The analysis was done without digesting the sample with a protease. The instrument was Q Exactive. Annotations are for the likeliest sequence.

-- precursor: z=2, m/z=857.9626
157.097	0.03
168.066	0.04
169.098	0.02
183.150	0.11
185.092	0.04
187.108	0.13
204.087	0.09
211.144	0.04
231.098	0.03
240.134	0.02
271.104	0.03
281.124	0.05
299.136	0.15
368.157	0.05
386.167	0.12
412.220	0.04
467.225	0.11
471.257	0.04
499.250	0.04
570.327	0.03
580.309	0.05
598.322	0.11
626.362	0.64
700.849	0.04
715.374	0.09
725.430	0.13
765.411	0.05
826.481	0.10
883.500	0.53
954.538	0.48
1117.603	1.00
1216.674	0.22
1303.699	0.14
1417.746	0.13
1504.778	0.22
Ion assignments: 187.108 y2; 626.362 y6; 725.430 y7; 826.481 y8; 883.500 y9; 954.538 y10; 1117.603 y11; 1216.674 y12; 1303.699 y13; 1417.746 y14; 1504.778 y15; 211.144 b2; 412.220 b4; 499.250 b5; 598.322 b6; 715.374 b14^2; 169.098 y2-H2O; 580.309 b6-H2O; 183.150 a2; 471.257 a5; 570.327 a6; 157.097 int PS-CO; 185.092 int PS; 281.124 int PSN-H2O; 299.136 int PSN; 386.167 int PSNS
Leading candidate: LPSNSVYAGTVPSRVPA (99%)
Monoisotopic mass: 1713.9050 Da
Error: +3.3 ppm
Share of listed intensity explained: 91%
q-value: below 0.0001
Protein match: Mitochondrial antiviral-signaling protein (Mavs, Q8VCF0)
Organism: Mus musculus
Neutral mass: 1713.911 Da
Residues the ladder does not order: L1-P2, P12-R14, P16-A17